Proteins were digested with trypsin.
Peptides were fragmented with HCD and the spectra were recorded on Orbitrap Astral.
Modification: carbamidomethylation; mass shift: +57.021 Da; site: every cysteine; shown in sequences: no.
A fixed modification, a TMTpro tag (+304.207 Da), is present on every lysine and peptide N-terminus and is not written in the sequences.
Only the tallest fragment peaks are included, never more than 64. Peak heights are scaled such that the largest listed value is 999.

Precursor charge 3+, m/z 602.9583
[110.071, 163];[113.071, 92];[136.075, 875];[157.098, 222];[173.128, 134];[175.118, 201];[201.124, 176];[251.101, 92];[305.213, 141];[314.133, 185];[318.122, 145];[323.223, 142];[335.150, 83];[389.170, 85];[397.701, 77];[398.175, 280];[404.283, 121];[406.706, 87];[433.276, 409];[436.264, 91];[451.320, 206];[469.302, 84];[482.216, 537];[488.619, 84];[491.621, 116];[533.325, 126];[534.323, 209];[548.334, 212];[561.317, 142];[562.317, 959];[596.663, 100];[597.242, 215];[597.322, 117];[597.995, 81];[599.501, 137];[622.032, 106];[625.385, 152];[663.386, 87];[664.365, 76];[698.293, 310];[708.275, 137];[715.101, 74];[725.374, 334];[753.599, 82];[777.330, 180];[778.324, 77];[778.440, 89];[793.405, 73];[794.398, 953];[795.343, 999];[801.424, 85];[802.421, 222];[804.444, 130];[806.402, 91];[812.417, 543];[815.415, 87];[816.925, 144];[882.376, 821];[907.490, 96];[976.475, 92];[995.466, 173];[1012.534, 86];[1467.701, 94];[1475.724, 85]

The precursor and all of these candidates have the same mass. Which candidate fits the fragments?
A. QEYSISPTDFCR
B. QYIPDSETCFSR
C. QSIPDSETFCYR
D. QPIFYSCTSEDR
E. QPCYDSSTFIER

A, sequence QEYSISPTDFCR. Series b and y, matched ions: 14 for A, 2 for B, 2 for C, 2 for D and 2 for E.

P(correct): 99%
What each peak is: imm(Y) (136.08), int SI-CO (173.13), y1 (175.12), int SI (201.12), int YS (251.10), whole tag (305.21), int PTD (314.13), y2-NH3 (318.12), y2 (335.15), y6-H2O++ (389.17), y6++ (398.18), b1 (433.28), y3 (482.22), a2 (534.32), b2 (562.32), y4 (597.24), y5 (698.29), b3 (725.37), y6-H2O (777.33), y6-NH3 (778.32), b4-H2O (794.40), y6 (795.34), b4 (812.42), y7 (882.38), b5-H2O (907.49), y8 (995.47), b6 (1012.53)